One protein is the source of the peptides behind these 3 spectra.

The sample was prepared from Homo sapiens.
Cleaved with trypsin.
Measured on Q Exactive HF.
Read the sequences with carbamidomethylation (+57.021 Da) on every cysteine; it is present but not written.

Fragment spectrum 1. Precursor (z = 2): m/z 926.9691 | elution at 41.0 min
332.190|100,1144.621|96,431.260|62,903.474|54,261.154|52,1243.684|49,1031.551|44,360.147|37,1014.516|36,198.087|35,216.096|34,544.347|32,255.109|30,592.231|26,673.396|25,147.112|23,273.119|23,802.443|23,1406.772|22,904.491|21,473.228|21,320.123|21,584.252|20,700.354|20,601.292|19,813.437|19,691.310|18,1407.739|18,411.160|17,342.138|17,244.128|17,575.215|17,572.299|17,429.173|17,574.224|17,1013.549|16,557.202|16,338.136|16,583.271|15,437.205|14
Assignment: GSQSSYVLQTEELVANK
ID confidence: near certain
Peak annotations: 147.11 -> y1; 261.15 -> y2; 332.19 -> y3; 431.26 -> y4; 544.35 -> y5; 673.40 -> y6; 802.44 -> y7; 903.47 -> y8; 1031.55 -> y9; 1144.62 -> y10; 1243.68 -> y11; 1406.77 -> y12; 273.12 -> b3; 360.15 -> b4; 244.13 -> y2-NH3; 1014.52 -> y9-NH3; 255.11 -> b3-H2O; 342.14 -> b4-H2O; 429.17 -> b5-H2O; 592.23 -> b6-H2O; 691.31 -> b7-H2O; 198.09 -> int SQ-H2O; 216.10 -> int SQ; 320.12 -> int SSY-H2O; 338.14 -> int SSY; 437.21 -> int SSYV

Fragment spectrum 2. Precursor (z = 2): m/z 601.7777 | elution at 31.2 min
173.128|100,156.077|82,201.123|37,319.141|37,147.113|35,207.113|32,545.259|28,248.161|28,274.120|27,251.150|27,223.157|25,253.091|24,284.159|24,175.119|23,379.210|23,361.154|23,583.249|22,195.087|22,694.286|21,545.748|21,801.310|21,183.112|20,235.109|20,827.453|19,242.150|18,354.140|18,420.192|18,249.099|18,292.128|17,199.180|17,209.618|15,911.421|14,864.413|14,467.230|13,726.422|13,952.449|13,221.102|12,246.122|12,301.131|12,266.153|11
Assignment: GSFSIQYTYH
ID confidence: near certain
Peak annotations: 156.08 -> y1; 319.14 -> y2; 420.19 -> y3; 583.25 -> y4; 911.42 -> y7; 292.13 -> b3; 301.13 -> y2-H2O; 694.29 -> y5-NH3; 274.12 -> b3-H2O; 361.15 -> b4-H2O

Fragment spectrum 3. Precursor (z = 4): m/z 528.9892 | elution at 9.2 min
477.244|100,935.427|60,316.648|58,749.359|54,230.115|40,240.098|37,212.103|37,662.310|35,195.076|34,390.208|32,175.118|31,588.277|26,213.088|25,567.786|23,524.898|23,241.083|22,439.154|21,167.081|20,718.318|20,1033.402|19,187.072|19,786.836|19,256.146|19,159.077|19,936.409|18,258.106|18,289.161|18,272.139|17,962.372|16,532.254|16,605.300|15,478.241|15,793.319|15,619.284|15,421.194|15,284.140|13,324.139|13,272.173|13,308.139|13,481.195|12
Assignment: QEPWHGEN(deam)AKGESGQSTNR
ID confidence: very likely
Peak annotations: 175.12 -> y1; 289.16 -> y2; 390.21 -> y3; 477.24 -> y4; 605.30 -> y5; 662.31 -> y6; 749.36 -> y7; 935.43 -> y9; 532.25 -> y10^2; 567.79 -> y11^2; 718.32 -> y14^2; 524.90 -> y15^3; 619.28 -> y17^3; 258.11 -> b2; 272.14 -> y2-NH3; 588.28 -> y5-NH3; 240.10 -> b2-H2O; 241.08 -> b2-NH3; 962.37 -> b8-NH3; 481.20 -> b8-H2O^2; 1033.40 -> b9-NH3; 230.12 -> a2; 159.08 -> int GE-CO; 187.07 -> int GE; 256.15 -> int PW-CO; 284.14 -> int PW; 421.19 -> int PWH; 439.15 -> int HGEN(deam)

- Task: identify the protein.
  Semenogelin-1 (SEMG1, P04279).

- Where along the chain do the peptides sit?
  GSFSIQYTYH (61-70), GSQSSYVLQTEELVANK (189-205), QEPWHGENAKGESGQSTNR (395-413).

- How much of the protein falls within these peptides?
  Sequence coverage is 10% (46 of 462 residues).